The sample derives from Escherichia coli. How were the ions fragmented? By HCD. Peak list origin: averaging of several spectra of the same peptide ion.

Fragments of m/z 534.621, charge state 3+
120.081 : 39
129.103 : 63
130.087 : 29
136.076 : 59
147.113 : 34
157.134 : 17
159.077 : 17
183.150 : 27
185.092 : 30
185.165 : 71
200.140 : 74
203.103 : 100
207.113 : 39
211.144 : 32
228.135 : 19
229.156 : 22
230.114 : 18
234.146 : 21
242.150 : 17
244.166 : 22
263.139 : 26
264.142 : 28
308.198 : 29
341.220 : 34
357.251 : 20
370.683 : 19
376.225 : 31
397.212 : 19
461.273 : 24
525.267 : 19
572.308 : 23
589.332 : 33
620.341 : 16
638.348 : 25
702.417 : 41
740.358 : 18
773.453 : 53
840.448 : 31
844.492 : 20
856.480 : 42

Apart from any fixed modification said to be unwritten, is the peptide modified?
No, none.

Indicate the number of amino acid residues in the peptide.
Number of residues: 15.

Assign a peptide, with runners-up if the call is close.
{"QTLAEQSAALQNLSK": "confident"}

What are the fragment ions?
y1-H2O (129.103); y1-NH3 (130.087); y1 (147.113); b2 (230.114); y2 (234.146); b4-NH3 (397.212); y4 (461.273); b5-H2O (525.267); y5-NH3 (572.308); y5 (589.332); y6 (702.417); b7-H2O (740.358); y7 (773.453); y8 (844.492)

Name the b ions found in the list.
b2.

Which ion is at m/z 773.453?
m/z 773.453 is identified as y7, representing the last 7 residues (ALQNLSK), charge 1+.

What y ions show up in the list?
y1, y2, y4, y5, y6, y7 and y8.